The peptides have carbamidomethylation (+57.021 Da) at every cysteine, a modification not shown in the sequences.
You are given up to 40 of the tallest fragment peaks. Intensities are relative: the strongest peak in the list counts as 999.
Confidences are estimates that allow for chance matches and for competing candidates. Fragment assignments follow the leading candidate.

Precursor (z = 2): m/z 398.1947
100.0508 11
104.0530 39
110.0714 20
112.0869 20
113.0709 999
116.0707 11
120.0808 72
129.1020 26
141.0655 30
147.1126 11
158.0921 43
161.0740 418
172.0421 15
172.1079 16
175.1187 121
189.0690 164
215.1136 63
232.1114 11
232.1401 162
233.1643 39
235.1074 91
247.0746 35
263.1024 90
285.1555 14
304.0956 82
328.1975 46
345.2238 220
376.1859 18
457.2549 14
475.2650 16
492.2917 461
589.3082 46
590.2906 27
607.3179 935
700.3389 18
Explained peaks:
- y1+ +R, 175.1187
- y2+ +G, 232.1401
- y3+ +I, 345.2238
- y4+ +F, 492.2917
- y5+ +D, 607.3179
- b2+ +GM, 189.0690
- b3+ +D, 304.0956
- y1-NH3+, 158.0921
- y2-NH3+, 215.1136
- y3-NH3+, 328.1975
- y4-NH3+, 475.2650
- y5-H2O+, 589.3082
- y5-NH3+, 590.2906
- a2+, 161.0740
- internal-DF-CO, 235.1074
- internal-MD, 247.0746
- internal-DF, 263.1024
- internal-DFI, 376.1859
- imm. M, 104.0530
- imm. R-NH3, 112.0869
- imm. F, 120.0808
Peptide matches:
- GMDFIGR, high, 99%
Mods: none; Chemical formula: C34H54N10O10S; Calculated mass: 794.3745 Da; Error: +0.4 ppm; Intensity explained: 72%; Backbone bonds with an ion: 5 of 6; Source protein: Pyruvate dehydrogenase phosphatase regulatory subunit, mitochondrial (PDPR, Q8NCN5); Location: 746-752

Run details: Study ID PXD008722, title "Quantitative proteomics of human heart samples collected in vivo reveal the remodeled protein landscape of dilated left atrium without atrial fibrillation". Sample origin: Homo sapiens. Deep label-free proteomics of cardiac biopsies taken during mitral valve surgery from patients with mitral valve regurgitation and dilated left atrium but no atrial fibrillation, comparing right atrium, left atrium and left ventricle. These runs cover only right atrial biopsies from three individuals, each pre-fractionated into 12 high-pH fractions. Experimental condition: material: right atrium biopsy; clinical group: mitral valve regurgitation; fraction: 10. Cleaved with trypsin. Run on Q Exactive, fragmented with HCD.